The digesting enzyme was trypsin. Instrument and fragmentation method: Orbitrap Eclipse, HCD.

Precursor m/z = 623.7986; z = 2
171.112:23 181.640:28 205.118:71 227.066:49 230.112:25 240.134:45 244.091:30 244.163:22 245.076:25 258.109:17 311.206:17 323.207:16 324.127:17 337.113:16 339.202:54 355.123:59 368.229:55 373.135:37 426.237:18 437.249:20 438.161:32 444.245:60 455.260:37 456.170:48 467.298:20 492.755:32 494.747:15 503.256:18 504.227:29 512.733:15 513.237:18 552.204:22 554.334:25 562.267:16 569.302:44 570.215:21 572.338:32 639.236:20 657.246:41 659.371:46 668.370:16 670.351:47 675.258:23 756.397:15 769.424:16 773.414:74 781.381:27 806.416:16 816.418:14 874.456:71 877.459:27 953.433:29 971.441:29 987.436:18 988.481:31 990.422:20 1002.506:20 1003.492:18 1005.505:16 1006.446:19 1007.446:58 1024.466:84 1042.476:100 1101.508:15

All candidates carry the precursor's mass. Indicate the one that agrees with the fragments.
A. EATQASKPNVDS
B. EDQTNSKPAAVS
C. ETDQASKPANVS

(B)
A count of matched b and y ions gives 0 for A, 11 for B and 3 for C.

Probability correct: 99%
Ions assigned: 1042.476 (b10) | 1024.466 (b10-H2O) | 773.414 (y8) | 205.118 (y2) | 874.456 (y9) | 444.245 (y5) | 355.123 (b3-H2O) | 368.229 (KPAA internal) | 339.202 (PAAV internal) | 227.066 (b2-H2O) | 456.170 (b4-H2O) | 659.371 (y7) | 240.134 (PAA internal) | 657.246 (b6-H2O) | 373.135 (b3) | 492.755 (y10-H2O²⁺) | 572.338 (y6) | 244.091 (DQ internal) | 953.433 (b9-H2O) | 971.441 (b9) | 230.112 (QT internal) | 245.076 (b2) | 554.334 (y6-H2O) | 675.258 (b6) | 171.112 (AV internal) | 570.215 (b5-H2O) | 426.237 (y5-H2O) | 513.237 (b10-H2O²⁺ M+1) | 562.267 (b11-H2O²⁺) | 512.733 (b10-H2O²⁺)